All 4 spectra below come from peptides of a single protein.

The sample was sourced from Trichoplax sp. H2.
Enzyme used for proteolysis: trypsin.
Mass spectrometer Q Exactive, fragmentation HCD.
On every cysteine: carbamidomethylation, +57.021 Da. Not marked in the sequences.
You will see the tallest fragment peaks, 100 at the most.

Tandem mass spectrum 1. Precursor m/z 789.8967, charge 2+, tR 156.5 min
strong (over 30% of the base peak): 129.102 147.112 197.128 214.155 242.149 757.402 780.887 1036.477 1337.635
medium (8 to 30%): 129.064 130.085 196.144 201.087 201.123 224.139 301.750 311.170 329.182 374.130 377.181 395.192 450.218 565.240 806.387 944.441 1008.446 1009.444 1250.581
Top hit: QLSTLTEQLDSSEK - firm
Assignments: y1-H2O (129.10), y1-NH3 (130.09), y1 (147.11), internal LS (201.12), a2 (214.16), b2-H2O (224.14), b2 (242.15), b3-H2O (311.17), b3 (329.18), y4 (450.22), y5 (565.24), parent-H2O(2+) (780.89), y7 (806.39), y9 (1036.48), y12 (1337.64)

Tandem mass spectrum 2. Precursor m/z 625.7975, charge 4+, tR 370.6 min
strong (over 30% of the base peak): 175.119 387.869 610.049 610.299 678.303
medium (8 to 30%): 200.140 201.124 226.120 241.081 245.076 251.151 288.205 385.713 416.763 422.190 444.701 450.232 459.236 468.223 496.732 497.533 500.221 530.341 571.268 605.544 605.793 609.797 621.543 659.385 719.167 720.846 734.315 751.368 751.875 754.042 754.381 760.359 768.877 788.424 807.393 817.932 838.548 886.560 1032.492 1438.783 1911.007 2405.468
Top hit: TRAEEM[+15.9949]HQGLEGIDEEENKLR - firm
Assignments: y1 (175.12), y3-NH3(2+) (200.14), y2 (288.21), y6-H2O(2+) (385.71), y7-H2O(2+) (450.23), y7(2+) (459.24), b8(2+) (500.22), y4 (530.34), parent-CH4SO(4+) (609.80), parent-NH3(4+) (621.54), y5 (659.39), b12(2+) (678.30), b6 (734.32), y13(2+) (751.37), y13(2+) iso1 (751.88), y6 (788.42), y8 (1032.49)

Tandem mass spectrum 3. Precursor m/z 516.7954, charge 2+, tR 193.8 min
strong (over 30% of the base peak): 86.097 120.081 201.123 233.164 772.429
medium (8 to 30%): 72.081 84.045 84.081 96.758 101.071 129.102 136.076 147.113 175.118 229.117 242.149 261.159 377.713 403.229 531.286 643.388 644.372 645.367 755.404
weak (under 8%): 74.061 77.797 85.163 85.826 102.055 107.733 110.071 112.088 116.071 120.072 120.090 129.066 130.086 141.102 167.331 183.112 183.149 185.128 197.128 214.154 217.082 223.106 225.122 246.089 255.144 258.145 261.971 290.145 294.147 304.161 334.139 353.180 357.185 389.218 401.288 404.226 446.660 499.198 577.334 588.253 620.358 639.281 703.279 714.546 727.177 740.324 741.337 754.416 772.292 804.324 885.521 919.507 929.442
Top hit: FLQLQIDR - firm
Assignments: imm(Q-NH3) (84.05), imm(L/I) (86.10), imm(Q) (101.07), imm(R-NH3) (112.09), imm(F) (120.08), y1 (175.12), internal ID-CO (201.12), internal LQ-CO (214.15), internal ID (229.12), a2 (233.16), internal LQ (242.15), b2 (261.16), y2 (290.15), y6-H2O(2+) (377.71), b3 (389.22), y3 (403.23), y4 (531.29), y5 (644.37), y6-H2O (754.42), y6-NH3 (755.40), y6 (772.43), y7 (885.52)

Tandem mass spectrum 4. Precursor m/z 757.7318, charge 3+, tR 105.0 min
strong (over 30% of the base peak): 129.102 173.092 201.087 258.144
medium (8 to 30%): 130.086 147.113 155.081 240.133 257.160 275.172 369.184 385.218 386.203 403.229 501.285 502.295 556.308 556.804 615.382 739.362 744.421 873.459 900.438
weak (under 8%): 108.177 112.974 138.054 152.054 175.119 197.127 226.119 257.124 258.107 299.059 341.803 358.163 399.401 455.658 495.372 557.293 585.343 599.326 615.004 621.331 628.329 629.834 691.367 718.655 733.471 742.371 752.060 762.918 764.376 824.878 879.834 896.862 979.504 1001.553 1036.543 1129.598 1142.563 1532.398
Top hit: AELDKANTGIEQKEELVQQK - firm
Assignments: y1-H2O (129.10), y1-NH3 (130.09), y1 (147.11), a2 (173.09), b2 (201.09), internal QQ (257.12), y2-H2O (257.16), internal EQ (258.11), y2-NH3 (258.14), y2 (275.17), y3-H2O (385.22), y3-NH3 (386.20), y3 (403.23), y8(2+) (501.29), y4 (502.30), y9-H2O(2+) (556.31), y9-NH3(2+) (556.80), b5 (557.29), y5 (615.38), b6 (628.33), y10(2+) (629.83), b7 (742.37), y6 (744.42), parent-NH3(3+) (752.06), b14(2+) (764.38), y7 (873.46), b9 (900.44), y17(2+) (979.50), y8 (1001.55), b11 (1142.56)

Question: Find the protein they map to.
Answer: Uncharacterized protein (TRIADDRAFT_60038, B3S747, Trichoplax adhaerens).

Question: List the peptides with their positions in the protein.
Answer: QLSTLTEQLDSSEK (15-28), AELDKANTGIEQKEELVQQK (85-104), TRAEEMHQGLEGIDEEENKLR (113-133), FLQLQIDR (237-244).

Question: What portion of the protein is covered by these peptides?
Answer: 63 of its 263 residues (24%).